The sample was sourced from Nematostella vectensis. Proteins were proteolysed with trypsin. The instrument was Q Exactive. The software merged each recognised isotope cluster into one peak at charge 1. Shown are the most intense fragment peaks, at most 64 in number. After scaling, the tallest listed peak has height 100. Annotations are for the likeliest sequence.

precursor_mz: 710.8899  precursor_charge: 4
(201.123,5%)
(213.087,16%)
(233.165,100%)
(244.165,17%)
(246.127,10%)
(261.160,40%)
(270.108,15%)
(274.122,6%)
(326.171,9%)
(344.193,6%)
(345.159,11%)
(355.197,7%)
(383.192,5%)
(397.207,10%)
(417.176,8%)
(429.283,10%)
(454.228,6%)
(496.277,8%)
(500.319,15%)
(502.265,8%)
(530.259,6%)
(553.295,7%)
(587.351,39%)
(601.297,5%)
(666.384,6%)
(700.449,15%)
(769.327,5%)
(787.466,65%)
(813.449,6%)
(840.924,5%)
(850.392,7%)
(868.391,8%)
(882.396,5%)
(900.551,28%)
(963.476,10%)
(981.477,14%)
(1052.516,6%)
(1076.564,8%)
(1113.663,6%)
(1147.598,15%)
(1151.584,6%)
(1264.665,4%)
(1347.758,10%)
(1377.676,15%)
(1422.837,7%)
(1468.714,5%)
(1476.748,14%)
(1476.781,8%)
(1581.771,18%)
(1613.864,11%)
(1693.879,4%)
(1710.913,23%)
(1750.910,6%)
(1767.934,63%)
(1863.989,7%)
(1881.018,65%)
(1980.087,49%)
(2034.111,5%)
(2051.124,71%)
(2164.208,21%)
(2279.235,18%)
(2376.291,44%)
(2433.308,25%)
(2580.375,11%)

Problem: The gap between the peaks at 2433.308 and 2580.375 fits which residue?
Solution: Between the peaks lies a gap of 147.067, matching phenylalanine (F), for which the residue mass is 147.068.

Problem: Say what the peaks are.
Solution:
m/z 201.123: int(LS)
m/z 213.087: int(PD)
m/z 233.165: a2+
m/z 244.165: y2+
m/z 261.160: b2+
m/z 270.108: int(GPD)
m/z 326.171: int(PDL)
m/z 344.193: int(SAGK)
m/z 383.192: int(GPDL)
m/z 397.207: int(PDLA)
m/z 417.176: int(FGPD)
m/z 429.283: y4+
m/z 496.277: int(PDLAV)
m/z 500.319: y5+
m/z 587.351: y6+
m/z 787.466: y8+
m/z 900.551: y9+
m/z 1113.663: y11+
m/z 1347.758: y13+
m/z 1613.864: y15+
m/z 1693.879: y16-NH3+
m/z 1710.913: y16+
m/z 1750.910: y17-NH3+
m/z 1767.934: y17+
m/z 1863.989: y18-NH3+
m/z 1881.018: y18+
m/z 1980.087: y19+
m/z 2034.111: y20-NH3+
m/z 2051.124: y20+
m/z 2164.208: y21+
m/z 2279.235: y22+
m/z 2376.291: y23+
m/z 2433.308: y24+
m/z 2580.375: y25+

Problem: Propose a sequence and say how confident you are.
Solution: FIFGPDLAVLGPHESFNVLSLSAGKPK
How sure: 0.99
Other candidates: none close

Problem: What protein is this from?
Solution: Major vault protein (NEMVEDRAFT_v1g238247, A7RH80), residues 559 to 585.

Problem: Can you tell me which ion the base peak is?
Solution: Identity of m/z 233.165: a2+ - the first 2 residues (FI), charge 1+, minus CO.

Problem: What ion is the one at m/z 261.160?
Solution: m/z 261.160 is assigned as b2+, that is, the first 2 residues (FI), charge 1+.